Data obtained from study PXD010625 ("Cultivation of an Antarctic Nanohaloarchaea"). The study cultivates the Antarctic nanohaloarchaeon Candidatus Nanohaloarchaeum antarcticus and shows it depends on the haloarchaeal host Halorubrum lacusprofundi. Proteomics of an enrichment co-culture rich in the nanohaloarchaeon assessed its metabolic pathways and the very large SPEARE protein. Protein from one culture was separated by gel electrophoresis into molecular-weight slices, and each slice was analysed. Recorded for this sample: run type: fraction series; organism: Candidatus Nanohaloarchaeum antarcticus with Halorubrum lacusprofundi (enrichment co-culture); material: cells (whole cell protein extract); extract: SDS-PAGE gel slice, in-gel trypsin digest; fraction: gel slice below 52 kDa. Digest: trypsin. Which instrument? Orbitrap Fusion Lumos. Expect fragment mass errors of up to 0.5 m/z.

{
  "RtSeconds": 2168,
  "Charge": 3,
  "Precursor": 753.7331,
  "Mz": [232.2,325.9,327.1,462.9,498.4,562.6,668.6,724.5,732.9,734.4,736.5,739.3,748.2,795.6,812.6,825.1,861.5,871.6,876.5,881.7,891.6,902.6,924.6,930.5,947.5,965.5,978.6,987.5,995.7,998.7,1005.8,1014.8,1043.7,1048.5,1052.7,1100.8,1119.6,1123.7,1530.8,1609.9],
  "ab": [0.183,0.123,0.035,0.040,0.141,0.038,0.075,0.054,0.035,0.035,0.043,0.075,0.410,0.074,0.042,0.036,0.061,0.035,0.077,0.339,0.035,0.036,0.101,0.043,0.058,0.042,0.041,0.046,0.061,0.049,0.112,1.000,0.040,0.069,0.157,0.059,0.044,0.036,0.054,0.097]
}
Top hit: RLLDLLAEQAATAGADRFDGR
ID confidence: 99%
Theoretical neutral mass: 2258.1767 Da
Bond coverage: 10 of 20
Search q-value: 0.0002
Observed mass: 2258.177 Da
Stretches of unproven order: R1-L2, L3-D4, A11-D16, R17-D19, G20-R21
Interpreted peaks: 232.2 [y2] | 325.9 [y5^2] | 462.9 [b8^2] | 498.4 [b4] | 562.6 [b10^2] | 668.6 [y13^2] | 724.5 [b6] | 732.9 [y14^2] | 795.6 [b7] | 825.1 [y16^2] | 876.5 [y8-NH3] | 881.7 [y17^2] | 924.6 [b8] | 947.5 [y9-NH3] | 995.7 [y19^2] | 1005.8 [b19-H2O^2] | 1014.8 [b19^2] | 1048.5 [y10-NH3] | 1052.7 [b9] | 1119.6 [y11-NH3] | 1123.7 [b10] | 1609.9 [b16]